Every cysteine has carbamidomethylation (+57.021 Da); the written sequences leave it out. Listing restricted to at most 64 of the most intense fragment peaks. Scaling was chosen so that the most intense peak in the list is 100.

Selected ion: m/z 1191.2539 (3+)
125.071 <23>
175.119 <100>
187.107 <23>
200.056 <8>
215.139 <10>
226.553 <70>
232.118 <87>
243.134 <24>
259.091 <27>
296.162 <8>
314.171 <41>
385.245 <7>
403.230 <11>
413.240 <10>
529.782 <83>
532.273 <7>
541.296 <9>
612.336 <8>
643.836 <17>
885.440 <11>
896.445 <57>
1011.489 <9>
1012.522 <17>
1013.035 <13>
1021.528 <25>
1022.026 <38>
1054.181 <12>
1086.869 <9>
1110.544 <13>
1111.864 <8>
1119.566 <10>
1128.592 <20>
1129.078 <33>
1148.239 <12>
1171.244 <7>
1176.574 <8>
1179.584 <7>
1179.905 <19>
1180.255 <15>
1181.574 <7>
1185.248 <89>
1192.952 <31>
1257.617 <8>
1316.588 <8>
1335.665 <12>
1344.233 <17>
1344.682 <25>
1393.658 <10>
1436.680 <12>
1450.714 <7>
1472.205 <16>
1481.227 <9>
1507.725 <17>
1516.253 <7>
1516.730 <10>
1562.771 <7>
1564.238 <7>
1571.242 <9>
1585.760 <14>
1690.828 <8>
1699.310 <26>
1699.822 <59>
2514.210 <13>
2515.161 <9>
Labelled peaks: 175.119 [y1 +R]; 403.230 [y3 +ID]; 532.273 [y4 +E]; 529.782 [y8 2+]; 643.836 [y10 2+ +LD]; 1021.528 [y17 2+]; 1128.592 [y19 2+ +VD]; 1516.253 [y27 2+]; 1086.869 [y29 3+ +VQ]; 1110.544 [y30 3+ +A]; 1148.239 [y31 3+ +L]; 243.134 [b2 +EL]; 314.171 [b3 +A]; 413.240 [b4 +V]; 541.296 [b5 +Q]; 612.336 [b6 +A]; 885.440 [b9 +ASD]; 1316.588 [b13]; 2514.210 [b24]; 1257.617 [b24 2+]; 1699.310 [b31 2+]; 1012.522 [y17-H2O 2+]; 1013.035 [y17-NH3 2+]; 1119.566 [y19-H2O 2+]; 1335.665 [y23-NH3 2+]; 1436.680 [y25-NH3 2+]; 1472.205 [y26-NH3 2+]; 1507.725 [y27-NH3 2+]; 1571.242 [y28-H2O 2+]; 296.162 [b3-H2O]; 1690.828 [b31-NH3 2+]; 215.139 [a2]; 385.245 [a4]; 1185.248 [precursor-H2O 3+]; 259.091 [int EE]; 1022.026 [y17 2+ isotope]; 1699.822 [b31 2+ isotope]
What it could be:
- ELAVQAASDTNTDVDRASIQAELDQLREEIDR	0.90
PTMs: none; Calculated monoisotopic mass: 3570.7398 Da; Precursor mass error: +0.0 ppm; Bonds covered: 14 of 31; From protein: Flagellin (Ferpe_1852, H9UEF9); Residues: 92-123; Organism: Fervidobacterium pennivorans; Neutral mass: 3570.740 Da; Order taken from the database: A7-D9, T10-D13, V14-D15, R16-E22, L23-D24, Q25-E28, I30-D31

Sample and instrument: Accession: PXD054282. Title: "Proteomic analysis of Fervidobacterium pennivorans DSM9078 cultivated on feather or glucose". Organism: Fervidobacterium pennivorans DSM 9078. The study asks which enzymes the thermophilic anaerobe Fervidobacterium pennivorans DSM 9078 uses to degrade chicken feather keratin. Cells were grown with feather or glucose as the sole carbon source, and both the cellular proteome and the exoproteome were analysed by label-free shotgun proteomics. Experimental condition: strain: DSM 9078; genome: CP003260. Proteins were cut into peptides with trypsin. These spectra were measured on Orbitrap Exploris 480.